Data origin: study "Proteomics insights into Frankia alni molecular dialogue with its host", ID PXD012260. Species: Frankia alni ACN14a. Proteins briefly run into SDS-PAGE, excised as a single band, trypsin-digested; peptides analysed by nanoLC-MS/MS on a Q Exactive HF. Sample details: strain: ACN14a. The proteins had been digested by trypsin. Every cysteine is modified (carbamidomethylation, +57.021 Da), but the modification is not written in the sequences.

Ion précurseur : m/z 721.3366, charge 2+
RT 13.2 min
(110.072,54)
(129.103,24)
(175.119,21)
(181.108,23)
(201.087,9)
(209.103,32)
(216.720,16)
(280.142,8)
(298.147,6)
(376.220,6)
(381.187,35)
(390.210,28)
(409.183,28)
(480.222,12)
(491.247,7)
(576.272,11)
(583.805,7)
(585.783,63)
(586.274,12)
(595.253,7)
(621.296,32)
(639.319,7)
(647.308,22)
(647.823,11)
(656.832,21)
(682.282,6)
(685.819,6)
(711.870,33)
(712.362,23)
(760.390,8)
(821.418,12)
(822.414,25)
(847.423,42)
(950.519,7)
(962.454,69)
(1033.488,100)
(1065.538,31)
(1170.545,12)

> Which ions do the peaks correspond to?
{"1033.49": "y10", "962.45": "y9", "585.78": "y11++", "110.07": "immonium H", "847.42": "y8", "381.19": "a4", "209.10": "internal AH", "621.30": "y12++", "390.21": "y3", "409.18": "b4", "181.11": "internal AH-CO", "647.31": "y6", "175.12": "y1", "480.22": "b5", "1170.55": "y11", "576.27": "y5", "201.09": "b2", "760.39": "y7", "280.14": "internal AHA", "595.25": "b6", "685.82": "y13++", "682.28": "b7"}

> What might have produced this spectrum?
{"AEAHADSLAADNTR": "firm, 99%"}

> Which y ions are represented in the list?
y1, y3, y5, y6, y7, y8, y9, y10, y11, y12 and y13.

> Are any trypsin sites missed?
The peptide contains none.

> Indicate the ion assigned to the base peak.
The m/z 1033.488 peak is y10, meaning the last 10 residues (ADSLAADNTR), charge 1+.

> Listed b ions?
b2, b4, b5, b6 and b7.